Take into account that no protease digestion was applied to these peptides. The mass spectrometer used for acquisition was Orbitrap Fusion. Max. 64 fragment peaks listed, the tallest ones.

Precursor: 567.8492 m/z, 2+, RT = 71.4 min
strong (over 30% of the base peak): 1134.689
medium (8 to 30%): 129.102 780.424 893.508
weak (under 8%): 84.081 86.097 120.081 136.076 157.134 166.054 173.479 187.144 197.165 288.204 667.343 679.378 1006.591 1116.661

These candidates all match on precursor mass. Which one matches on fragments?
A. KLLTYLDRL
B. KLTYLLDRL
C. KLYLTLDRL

The peptide is KLLTYLDRL (A). The b and y ion matches total 5 for A, 3 for B and 3 for C.

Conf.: 99%
Assignments:
84.081 → immonium K-NH3
86.097 → immonium L/I
136.076 → immonium Y
288.204 → y2
679.378 → y5
780.424 → y6
893.508 → y7
1006.591 → y8
1134.689 → precursor